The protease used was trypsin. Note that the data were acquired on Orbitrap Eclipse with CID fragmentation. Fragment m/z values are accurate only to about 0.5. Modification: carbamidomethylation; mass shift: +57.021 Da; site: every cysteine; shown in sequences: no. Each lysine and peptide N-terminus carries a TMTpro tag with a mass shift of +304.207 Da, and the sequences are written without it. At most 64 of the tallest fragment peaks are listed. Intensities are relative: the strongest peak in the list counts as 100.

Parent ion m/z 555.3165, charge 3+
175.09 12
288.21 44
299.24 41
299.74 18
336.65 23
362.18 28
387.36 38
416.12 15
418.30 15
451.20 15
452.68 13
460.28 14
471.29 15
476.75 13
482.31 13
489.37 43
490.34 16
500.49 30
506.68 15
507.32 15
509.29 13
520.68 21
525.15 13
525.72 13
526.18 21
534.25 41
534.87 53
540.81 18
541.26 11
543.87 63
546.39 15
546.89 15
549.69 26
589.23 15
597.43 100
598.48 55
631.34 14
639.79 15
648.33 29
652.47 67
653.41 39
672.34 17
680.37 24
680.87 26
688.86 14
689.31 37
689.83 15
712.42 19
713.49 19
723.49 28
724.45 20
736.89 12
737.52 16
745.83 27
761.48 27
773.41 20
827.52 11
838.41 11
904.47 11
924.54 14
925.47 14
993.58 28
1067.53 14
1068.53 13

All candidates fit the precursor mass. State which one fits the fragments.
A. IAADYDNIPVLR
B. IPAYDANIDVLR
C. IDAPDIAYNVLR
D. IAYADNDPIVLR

D

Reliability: 0.99
Annotated peaks:
  175.09 y1
  288.21 y2
  299.24 y5 2+
  387.36 y3
  418.30 b1
  471.29 y8 2+ or b2-H2O
  476.75 b6 2+
  489.37 b2
  490.34 b2 13C
  500.49 y4
  534.25 b7 2+
  549.69 p-H2O 3+
  597.43 y5
  652.47 b3
  689.31 b10 2+
  712.42 y6
  723.49 b4
  924.54 y8-NH3 or a6
  1067.53 b7